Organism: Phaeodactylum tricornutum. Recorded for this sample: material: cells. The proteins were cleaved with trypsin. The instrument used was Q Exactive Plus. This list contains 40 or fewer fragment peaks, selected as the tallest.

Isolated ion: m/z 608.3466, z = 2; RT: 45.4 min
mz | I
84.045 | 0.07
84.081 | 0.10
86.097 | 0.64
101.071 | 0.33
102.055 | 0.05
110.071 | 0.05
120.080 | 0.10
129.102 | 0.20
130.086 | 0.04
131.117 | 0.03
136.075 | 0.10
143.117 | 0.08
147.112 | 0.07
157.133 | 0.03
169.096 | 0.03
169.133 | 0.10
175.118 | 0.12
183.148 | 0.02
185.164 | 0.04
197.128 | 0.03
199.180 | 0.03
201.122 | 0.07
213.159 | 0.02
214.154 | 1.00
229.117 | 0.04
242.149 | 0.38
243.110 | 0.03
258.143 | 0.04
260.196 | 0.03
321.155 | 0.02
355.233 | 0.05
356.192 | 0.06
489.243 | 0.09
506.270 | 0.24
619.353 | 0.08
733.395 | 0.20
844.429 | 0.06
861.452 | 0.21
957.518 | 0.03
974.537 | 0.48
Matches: {"[Carbamidomethyl]-AILQNLPAYR": "70%"}
Assigned peaks:
imm Q-17 84.045
imm L/I 86.097
a1 101.071
imm Y 136.075
internal-PA 169.096
y1 175.118
a2 214.154
b2 242.149
y2-17 321.155
b3 355.233
internal-LQN 356.192
y4-17 489.243
y4 506.270
y5 619.353
y6 733.395
y7-17 844.429
y7 861.452
y8-17 957.518
y8 974.537